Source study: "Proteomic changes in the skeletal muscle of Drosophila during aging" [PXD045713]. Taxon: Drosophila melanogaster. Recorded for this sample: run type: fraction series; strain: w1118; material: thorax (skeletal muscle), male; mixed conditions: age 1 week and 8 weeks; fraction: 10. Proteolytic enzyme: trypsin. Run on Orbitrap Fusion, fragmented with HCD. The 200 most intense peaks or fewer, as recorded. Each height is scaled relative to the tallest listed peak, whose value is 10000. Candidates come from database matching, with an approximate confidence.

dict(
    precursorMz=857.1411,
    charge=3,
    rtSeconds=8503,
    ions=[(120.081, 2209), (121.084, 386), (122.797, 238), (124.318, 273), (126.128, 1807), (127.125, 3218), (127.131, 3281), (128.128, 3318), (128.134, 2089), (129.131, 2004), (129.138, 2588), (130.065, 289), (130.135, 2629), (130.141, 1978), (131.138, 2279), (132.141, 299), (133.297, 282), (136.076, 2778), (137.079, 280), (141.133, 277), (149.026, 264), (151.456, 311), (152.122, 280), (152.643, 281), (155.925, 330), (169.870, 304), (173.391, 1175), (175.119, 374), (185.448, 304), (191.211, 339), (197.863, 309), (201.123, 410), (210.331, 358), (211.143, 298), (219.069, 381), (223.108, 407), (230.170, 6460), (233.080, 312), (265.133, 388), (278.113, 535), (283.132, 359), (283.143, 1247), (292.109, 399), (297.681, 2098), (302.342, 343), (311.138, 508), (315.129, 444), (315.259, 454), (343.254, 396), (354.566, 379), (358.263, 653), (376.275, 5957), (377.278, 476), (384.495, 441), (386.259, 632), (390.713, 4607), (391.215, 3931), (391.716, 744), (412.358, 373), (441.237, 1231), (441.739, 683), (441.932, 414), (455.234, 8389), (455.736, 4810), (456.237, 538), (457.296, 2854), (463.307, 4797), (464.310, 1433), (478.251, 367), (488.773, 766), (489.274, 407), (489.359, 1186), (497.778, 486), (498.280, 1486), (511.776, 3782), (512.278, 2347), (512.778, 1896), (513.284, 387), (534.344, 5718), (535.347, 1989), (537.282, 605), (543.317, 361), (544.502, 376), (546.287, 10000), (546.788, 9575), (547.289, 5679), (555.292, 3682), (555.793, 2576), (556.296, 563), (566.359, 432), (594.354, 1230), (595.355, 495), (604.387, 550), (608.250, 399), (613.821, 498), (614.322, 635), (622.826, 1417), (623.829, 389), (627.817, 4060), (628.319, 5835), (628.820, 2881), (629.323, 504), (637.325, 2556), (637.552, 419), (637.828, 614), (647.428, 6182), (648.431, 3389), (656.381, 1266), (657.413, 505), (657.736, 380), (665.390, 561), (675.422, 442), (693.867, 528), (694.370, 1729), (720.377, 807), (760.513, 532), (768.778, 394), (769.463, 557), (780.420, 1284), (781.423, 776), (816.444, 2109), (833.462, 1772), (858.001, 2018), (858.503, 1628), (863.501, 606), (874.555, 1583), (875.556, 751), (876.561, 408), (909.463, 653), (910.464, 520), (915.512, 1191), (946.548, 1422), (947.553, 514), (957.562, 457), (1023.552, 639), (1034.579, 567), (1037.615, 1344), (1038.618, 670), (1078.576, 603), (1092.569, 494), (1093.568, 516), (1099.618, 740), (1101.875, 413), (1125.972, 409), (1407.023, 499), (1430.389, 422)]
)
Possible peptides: {"[+229.1629]-GVAHADELSYLFYNIIASK[+229.1629]": 0.99}
Calculated monoisotopic mass: 2568.3994 Da
Precursor mass error: +0.8 ppm
Matched intensity: 77%
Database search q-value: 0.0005
Source protein: carboxylesterase (alpha-Est2, Q961N0)
Residues: 467-485
Protein's organism: Drosophila melanogaster
Fragment annotation: 546.287 b9-18^2, 546.788 b9-18^2 M+1, 455.234 b7^2, 230.170 whole tag, 647.428 y4, 376.275 y1, 628.319 b10-18^2 M+1, 534.344 y3, 547.289 b9-18^2 M+2, 455.736 b7^2 M+1, 463.307 y2, 390.713 b6^2, 627.817 b10-18^2, 391.215 b6^2 M+1, 511.776 b8^2, 555.292 b9^2, 648.431 y4 M+1, 128.128 reporter ion, 127.131 reporter ion, 127.125 reporter ion, 628.820 b10-18^2 M+2, 457.296 b3, 136.076 imm. Y, 130.135 reporter ion, 129.138 reporter ion, 555.793 b9^2 M+1, 512.278 b8^2 M+1, 131.138 reporter ion, 120.081 imm. F, 297.681 b4^2, 128.134 reporter ion, 129.131 reporter ion, 535.347 y3 M+1, 130.141 reporter ion, 512.778 b8^2 M+2, 126.128 reporter ion, 874.555 y6, 464.310 y2 M+1, 1037.615 y7, 780.420 b6, 283.143 FY-28 internal, 594.354 b4, 781.423 b6 M+1, 875.556 y6 M+1, 391.716 b6^2 M+2, 1038.618 y7 M+1, 358.263 a2, 909.463 b7, 386.259 b2, 556.296 b9^2 M+2, 665.390 b5, 456.237 b7^2 M+2, 278.113 YN internal, 760.513 y5, 910.464 b7 M+1, 311.138 FY internal, 629.323 b10-18^2 M+3, 595.355 b4 M+1, 1092.569 y17^2, 377.278 y1 M+1, 566.359 a4, 201.123 LS internal, 876.561 y6 M+2, 513.284 b8^2 M+3, 121.084 imm. F M+1, 132.141 reporter ion M+1, 137.079 imm. Y M+1